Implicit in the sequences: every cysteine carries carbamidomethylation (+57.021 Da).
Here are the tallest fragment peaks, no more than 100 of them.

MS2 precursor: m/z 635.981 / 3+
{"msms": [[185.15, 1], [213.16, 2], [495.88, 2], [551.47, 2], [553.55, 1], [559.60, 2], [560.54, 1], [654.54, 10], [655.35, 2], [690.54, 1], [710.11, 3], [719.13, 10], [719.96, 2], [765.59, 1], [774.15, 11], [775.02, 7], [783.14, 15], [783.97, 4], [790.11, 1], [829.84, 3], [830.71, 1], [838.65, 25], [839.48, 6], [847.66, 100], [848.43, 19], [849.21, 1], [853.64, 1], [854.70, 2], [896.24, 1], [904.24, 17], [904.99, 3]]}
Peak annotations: 654.54 is y11(2+) | 719.13 is y12(2+) +E | 783.14 is y13(2+) +Q | 847.66 is y14(2+) +E | 904.24 is y15(2+) +L | 213.16 is b2 +VL | 710.11 is y12-H2O(2+) | 774.15 is y13-H2O(2+) | 838.65 is y14-H2O(2+)
Proposed peptide: VLEQEGMEHYLTEISK, 99%
Modifications: none
Elemental formula: C83H132N20O29S
Monoisotopic mass: 1904.9190 Da
Matched intensity: 75%
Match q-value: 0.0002
Protein: KAP NTPase domain-containing protein (Bd0194, Q6MR98)
Protein positions: 366-381
Taxon: Bdellovibrio bacteriovorus
Residues the ladder does not order: G6-K16

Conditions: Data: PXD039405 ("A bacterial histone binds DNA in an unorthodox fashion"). Experimental condition: organism: Bdellovibrio bacteriovorus; material: cells; extract: sucrose gradient top fraction (soluble cytosolic proteins); method: LTQ Orbitrap Velos, CID, 120 min stepped gradient. Proteins were cut into peptides with trypsin. Precursor fragmentation: CID. Fragment m/z values are accurate only to about 0.5.